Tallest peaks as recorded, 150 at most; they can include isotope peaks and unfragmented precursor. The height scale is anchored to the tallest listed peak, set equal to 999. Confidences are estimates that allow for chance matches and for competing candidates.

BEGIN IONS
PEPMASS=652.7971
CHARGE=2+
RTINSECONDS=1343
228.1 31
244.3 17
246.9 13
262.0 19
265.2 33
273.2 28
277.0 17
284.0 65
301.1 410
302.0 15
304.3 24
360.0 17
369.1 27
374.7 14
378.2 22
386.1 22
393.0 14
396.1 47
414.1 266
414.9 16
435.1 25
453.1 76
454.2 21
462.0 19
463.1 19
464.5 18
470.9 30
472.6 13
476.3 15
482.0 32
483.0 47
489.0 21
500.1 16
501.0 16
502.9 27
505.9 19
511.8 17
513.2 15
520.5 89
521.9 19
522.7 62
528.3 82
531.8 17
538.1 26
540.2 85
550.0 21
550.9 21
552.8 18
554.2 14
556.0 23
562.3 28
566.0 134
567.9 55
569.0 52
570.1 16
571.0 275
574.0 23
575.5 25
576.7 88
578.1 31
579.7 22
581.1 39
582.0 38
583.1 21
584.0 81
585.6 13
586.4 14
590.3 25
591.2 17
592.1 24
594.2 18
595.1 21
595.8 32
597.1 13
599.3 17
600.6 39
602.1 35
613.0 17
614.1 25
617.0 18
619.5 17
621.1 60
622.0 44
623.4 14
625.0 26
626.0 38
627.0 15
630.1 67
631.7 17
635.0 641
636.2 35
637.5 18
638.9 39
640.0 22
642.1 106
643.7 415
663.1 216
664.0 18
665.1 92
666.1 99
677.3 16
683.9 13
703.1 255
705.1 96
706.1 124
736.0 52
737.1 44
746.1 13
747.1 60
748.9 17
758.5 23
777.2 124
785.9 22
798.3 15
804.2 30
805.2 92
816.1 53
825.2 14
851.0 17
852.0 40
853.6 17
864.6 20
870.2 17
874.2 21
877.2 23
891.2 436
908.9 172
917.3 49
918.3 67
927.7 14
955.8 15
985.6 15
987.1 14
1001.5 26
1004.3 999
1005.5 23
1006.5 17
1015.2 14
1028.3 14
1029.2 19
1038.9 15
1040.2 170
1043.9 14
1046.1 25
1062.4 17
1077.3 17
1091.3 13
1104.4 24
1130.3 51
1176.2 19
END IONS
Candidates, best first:
1) YHLNNPMMER (almost certain)
PTMs: none | Error: -0.4 ppm | Share of listed intensity explained: 42% | Backbone bonds with an ion: 8 of 9 | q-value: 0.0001 | Order taken from the database: M8-E9
Marked peaks: 301.1 b2, 386.1 a3, 396.1 b3-H2O, 414.1 b3, 414.9 b3 13C, 435.1 y3, 528.3 b4, 566.0 y4, 571.0 y9++, 642.1 b5, 643.7 precursor-H2O++, 663.1 y5, 664.0 y5 13C, 777.2 y6, 874.2 y7-NH3, 891.2 y7, 1004.3 y8, 1130.3 b9

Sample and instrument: Cleavage enzyme: trypsin. Fragment spectra were generated by CID and measured on Orbitrap Fusion Lumos. Fragment tolerance: 0.5 m/z.